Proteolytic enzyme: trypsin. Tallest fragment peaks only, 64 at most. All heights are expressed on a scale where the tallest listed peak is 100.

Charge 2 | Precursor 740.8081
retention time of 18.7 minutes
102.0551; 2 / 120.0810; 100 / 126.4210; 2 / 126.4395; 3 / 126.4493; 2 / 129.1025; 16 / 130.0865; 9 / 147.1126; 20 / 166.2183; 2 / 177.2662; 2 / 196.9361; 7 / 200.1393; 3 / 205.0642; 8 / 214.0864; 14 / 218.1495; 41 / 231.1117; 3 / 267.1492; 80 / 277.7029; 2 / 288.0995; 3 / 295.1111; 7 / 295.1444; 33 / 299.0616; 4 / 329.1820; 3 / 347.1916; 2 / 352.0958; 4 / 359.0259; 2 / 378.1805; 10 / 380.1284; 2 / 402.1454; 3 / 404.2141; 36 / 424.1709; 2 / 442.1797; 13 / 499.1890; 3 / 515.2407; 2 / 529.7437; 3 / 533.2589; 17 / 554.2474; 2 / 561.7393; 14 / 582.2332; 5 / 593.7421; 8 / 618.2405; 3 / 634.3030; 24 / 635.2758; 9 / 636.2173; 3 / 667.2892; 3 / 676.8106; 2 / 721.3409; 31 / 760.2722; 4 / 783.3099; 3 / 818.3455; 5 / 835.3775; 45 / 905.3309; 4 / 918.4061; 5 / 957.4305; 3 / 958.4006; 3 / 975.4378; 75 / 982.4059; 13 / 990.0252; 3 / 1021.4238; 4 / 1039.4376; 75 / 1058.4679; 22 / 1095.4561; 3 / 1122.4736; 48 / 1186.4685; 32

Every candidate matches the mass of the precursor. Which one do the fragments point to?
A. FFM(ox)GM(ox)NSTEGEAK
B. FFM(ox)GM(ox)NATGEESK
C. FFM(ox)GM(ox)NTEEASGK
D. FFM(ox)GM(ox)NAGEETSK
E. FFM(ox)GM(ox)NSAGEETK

A
For the b and y ions, the match counts are 15 for A, 10 for B, 10 for C, 10 for D and 11 for E.

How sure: almost certain
Interpreted peaks: imm. E at 102.06, imm. F at 120.08, y1-H2O at 129.10, y1-NH3 at 130.09, y1 at 147.11, y2-H2O at 200.14, internal-M(ox)G at 205.06, y2 at 218.15, a2 at 267.15, internal-FM(ox) at 295.11, b2 at 295.14, y3-H2O at 329.18, y3 at 347.19, b3-CH4SO at 378.18, y4 at 404.21, b3-H2O at 424.17, b3 at 442.18, y5-H2O at 515.24, y5 at 533.26, y11-CH4SO²⁺ at 561.74, b5-CH4SO at 582.23, y11²⁺ at 593.74, y6 at 634.30, y7 at 721.34, b6 at 760.27, b7-CH4SO at 783.31, y8-NH3 at 818.35, y8 at 835.38, y10-CH4SO at 975.44, y9 at 982.41, y10-H2O at 1021.42, y10 at 1039.44, y11-CH4SO at 1122.47, y11 at 1186.47